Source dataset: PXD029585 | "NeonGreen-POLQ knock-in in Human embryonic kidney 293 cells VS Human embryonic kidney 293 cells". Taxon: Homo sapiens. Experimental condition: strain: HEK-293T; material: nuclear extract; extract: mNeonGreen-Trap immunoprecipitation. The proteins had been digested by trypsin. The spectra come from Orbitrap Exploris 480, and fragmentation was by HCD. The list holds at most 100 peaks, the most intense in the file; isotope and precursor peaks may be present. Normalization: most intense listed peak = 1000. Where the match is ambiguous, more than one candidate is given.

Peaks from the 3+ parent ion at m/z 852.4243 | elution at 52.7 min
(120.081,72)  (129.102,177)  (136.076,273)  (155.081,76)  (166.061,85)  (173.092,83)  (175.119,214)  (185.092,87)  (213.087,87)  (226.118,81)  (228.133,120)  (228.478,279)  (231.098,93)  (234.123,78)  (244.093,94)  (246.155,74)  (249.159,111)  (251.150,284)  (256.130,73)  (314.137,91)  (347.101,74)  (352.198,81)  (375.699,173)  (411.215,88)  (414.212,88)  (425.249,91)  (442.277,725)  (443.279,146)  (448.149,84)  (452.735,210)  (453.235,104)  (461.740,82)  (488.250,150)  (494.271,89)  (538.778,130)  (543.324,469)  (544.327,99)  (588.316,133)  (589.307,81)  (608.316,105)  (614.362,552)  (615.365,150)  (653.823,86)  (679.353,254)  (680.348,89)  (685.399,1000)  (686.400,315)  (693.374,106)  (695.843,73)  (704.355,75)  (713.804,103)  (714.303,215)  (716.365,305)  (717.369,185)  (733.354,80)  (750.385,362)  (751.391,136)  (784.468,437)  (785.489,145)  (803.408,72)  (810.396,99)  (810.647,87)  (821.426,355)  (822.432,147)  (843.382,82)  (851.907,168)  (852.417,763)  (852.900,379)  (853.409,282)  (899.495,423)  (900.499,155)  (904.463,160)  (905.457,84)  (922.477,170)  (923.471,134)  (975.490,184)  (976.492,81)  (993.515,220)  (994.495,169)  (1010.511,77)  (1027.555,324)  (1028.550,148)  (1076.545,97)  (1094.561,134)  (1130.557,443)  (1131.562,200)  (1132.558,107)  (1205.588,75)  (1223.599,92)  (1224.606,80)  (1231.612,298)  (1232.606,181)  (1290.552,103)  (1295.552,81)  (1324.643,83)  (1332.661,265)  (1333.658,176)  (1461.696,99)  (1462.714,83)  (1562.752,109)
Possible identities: {"LHTAANAAATATETTCQDVAATPVAR": 0.99}
Chemical formula: C105H175N33O39S; Matched intensity: 73%; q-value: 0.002; Protein: Large ribosomal subunit protein mL65 (MRPS30, Q9NP92); Neutral mass: 2554.251 Da; Stretches of unproven order: L1-H2, P23-V24
Identified fragments:
155.08: internal TA-H2O
173.09: internal TA
175.12: y_1
213.09: internal TE-H2O
231.10: internal TE
244.09: internal QD
246.16: y_2
251.15: b_2
347.10: internal CQD
352.20: b_3
375.70: b_8++
411.22: b_9++
425.25: y_4-NH3
442.28: y_4
443.28: y_4 isotope
448.15: internal TCQD
452.74: b_10-H2O++
453.24: b_10-H2O++ isotope
461.74: b_10++
488.25: b_11-H2O++
494.27: b_5
538.78: b_12-H2O++
543.32: y_5
544.33: y_5 isotope
608.32: b_6
614.36: y_6
615.37: y_6 isotope
653.82: b_14-H2O++
679.35: b_7
685.40: y_7
686.40: y_7 isotope
704.36: b_15-H2O++
733.35: b_8-NH3
750.39: b_8
751.39: b_8 isotope
784.47: y_8
803.41: b_9-H2O
821.43: b_9
822.43: b_9 isotope
852.42: precursor+++
899.50: y_9
900.50: y_9 isotope
904.46: b_10-H2O
922.48: b_10
975.49: b_11-H2O
976.49: b_11-H2O isotope
993.52: b_11
1027.56: y_10
1028.55: y_10 isotope
1076.55: b_12-H2O
1094.56: b_12
1130.56: y_11
1131.56: y_11 isotope
1132.56: y_11 2nd isotope
1205.59: b_13-H2O
1223.60: b_13
1224.61: b_13 isotope
1231.61: y_12
1232.61: y_12 isotope
1324.64: b_14
1332.66: y_13
1333.66: y_13 isotope
1461.70: y_14
1562.75: y_15